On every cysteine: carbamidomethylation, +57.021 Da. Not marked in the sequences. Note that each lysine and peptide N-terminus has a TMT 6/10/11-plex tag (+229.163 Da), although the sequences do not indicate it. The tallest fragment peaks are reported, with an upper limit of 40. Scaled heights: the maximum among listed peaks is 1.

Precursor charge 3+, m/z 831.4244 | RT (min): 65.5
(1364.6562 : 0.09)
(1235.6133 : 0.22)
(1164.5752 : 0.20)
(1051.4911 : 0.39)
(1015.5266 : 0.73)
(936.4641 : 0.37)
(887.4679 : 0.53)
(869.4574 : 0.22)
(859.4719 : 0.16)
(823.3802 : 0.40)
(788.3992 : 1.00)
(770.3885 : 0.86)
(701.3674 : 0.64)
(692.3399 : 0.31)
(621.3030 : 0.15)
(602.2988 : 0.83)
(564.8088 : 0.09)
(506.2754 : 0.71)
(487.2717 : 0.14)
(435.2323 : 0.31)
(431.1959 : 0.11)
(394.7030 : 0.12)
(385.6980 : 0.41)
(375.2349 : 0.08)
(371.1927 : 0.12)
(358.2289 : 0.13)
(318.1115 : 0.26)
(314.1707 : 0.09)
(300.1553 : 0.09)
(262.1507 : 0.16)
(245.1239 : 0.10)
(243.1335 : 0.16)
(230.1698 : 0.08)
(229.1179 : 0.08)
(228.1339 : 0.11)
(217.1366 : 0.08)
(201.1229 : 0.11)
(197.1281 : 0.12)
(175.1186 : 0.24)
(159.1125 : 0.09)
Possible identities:
  QEDVSVQLEALDIMADMLSR (almost certain)
Chemical formula: C102[13C]4H179N26[15N]O37S2
Bond coverage: 19 of 19
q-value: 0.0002
Protein: Cullin-associated NEDD8-dissociated protein 1 (Cand1, P97536)
Protein positions: 145-164
Order taken from the database: none
Ions assigned: 175.1186 y1, 201.1229 LS internal, 228.1339 VQ internal, 229.1179 LD internal, 230.1698 intact tag, 243.1335 LE internal, 245.1239 y2-NH3, 262.1507 y2, 300.1553 ALD internal, 314.1707 LEA internal, 318.1115 MAD internal, 358.2289 b1, 371.1927 QLE internal, 375.2349 y3, 431.1959 DIMA internal, 487.2717 b2, 506.2754 y4, 602.2988 b3, 621.3030 y5, 692.3399 y6, 701.3674 b4, 770.3885 b5-H2O, 788.3992 b5, 823.3802 y7, 859.4719 a6, 869.4574 b6-H2O, 887.4679 b6, 936.4641 y8, 1015.5266 b7, 1051.4911 y9, 1164.5752 y10, 1235.6133 y11, 1364.6562 y12

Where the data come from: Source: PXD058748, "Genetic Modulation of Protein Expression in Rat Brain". Derived from Rattus norvegicus. Recorded for this sample: material: whole brain. Protein cleavage by trypsin. Setup: Orbitrap Fusion, HCD.